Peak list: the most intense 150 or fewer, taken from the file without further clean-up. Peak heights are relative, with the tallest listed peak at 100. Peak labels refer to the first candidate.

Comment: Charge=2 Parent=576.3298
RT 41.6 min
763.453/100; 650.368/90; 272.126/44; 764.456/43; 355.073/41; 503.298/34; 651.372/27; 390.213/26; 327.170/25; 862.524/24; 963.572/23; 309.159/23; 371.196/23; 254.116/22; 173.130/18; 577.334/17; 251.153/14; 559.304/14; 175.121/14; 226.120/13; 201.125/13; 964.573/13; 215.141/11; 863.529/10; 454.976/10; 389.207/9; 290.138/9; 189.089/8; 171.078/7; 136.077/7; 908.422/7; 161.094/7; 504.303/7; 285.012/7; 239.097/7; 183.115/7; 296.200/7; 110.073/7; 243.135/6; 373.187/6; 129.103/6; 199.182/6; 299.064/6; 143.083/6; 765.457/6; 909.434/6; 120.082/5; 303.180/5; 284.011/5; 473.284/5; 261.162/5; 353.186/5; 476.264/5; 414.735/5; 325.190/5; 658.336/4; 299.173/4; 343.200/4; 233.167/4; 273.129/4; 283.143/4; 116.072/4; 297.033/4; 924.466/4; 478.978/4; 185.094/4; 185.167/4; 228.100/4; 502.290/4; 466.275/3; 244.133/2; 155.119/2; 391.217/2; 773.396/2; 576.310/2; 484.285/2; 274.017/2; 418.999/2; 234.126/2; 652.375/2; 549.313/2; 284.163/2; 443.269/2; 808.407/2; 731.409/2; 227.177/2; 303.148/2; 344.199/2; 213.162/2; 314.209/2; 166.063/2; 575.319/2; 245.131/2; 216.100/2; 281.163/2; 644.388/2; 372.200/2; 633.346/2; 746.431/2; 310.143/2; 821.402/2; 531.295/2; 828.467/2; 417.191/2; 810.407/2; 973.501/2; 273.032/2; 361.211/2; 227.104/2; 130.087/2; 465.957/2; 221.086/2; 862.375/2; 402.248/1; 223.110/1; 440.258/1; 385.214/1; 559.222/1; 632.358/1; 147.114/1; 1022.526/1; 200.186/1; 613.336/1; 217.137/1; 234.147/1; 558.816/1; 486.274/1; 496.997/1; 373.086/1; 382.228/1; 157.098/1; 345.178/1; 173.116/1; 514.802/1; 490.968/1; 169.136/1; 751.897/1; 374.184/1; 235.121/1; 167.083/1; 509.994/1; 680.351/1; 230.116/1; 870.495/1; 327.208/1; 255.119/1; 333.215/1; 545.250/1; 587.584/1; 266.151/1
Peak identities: 175.121 y1, 303.180 y2, 390.213 y3, 503.298 y4, 650.368 y5, 763.453 y6, 382.228 y6²⁺, 862.524 y7, 963.572 y8, 189.089 b2, 290.138 b3, 389.207 b4, 502.290 b5, 372.200 y3-H2O, 373.187 y3-NH3, 486.274 y4-NH3, 632.358 y5-H2O, 633.346 y5-NH3, 746.431 y6-NH3, 473.284 y8-H2O²⁺, 171.078 b2-H2O, 272.126 b3-H2O, 371.196 b4-H2O, 484.285 b5-H2O, 161.094 a2, 361.211 a4, 173.130 int(TV-CO), 183.115 int(TV-H2O), 185.167 int(VL-CO), 201.125 int(TV), 213.162 int(VL), 216.100 int(SQ), 233.167 int(LF-CO), 261.162 int(LF), 296.200 int(TVL-H2O), 314.209 int(TVL), 120.082 Imm-F, 273.129 b3-H2O+i, 391.217 y3+i, 504.303 y4+i, 651.372 y5+i, 652.375 y5+2i, 764.456 y6+i, 765.457 y6+2i, 863.529 y7+i, 964.573 y8+i
Top candidate: STTVLFISQR
Estimated probability: 0.99
Calculated monoisotopic mass: 1150.6346 Da | Mass error: +9.0 ppm | Matched intensity: 59% | Residues whose order the peaks leave open: S1-T2

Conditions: Sample: Homo sapiens. The peptide ions were fragmented by HCD.